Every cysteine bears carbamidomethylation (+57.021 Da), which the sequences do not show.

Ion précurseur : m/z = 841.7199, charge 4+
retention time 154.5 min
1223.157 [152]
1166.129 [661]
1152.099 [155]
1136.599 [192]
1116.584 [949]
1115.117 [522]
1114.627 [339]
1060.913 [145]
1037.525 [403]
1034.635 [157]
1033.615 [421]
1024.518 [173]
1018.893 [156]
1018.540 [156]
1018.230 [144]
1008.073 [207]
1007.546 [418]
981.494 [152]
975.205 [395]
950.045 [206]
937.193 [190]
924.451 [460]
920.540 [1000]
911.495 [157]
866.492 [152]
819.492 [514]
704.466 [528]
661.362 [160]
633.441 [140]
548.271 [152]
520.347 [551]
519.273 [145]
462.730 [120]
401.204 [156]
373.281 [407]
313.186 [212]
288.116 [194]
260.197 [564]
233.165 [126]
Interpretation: LAQENPDRIVTIDAARPLEEVITDALFIIK - 0.99
PTMs: none
Elemental formula: C151H251N39O47
Mass error: +1.6 ppm
Intensity explained: 71%
Cleavages seen: 15 of 29
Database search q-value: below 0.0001
From protein: Thymidylate kinase (tmk, Q8DSU6)
Taxon: Streptococcus mutans
Order taken from the database: L1-Q3, E4-R8, T11-I12, A14-E20, I29-K30
Assignments: y2+ = 260.197, internal TDA = 288.116, b3+ = 313.186, y3+ = 373.281, internal TIDA = 401.204, b8++ = 462.730, b9++ = 519.273, y4+ = 520.347, y5+ = 633.441, y6+ = 704.466, y7+ = 819.492, y8+ = 920.540, b8+ = 924.451, y17++ = 950.045, y18++ = 1007.546, y9+ = 1033.615, b9+ = 1037.525, y20++ = 1114.627, b20++ = 1116.584, b10+ = 1136.599, b21++ = 1166.129

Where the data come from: Sample species: Streptococcus mutans serotype C. Sample conditions: material: cytoplasmic membrane; medium: Terleckyj defined medium; genotype: sfp deletion. Digest: trypsin. Instrument = Q Exactive HF.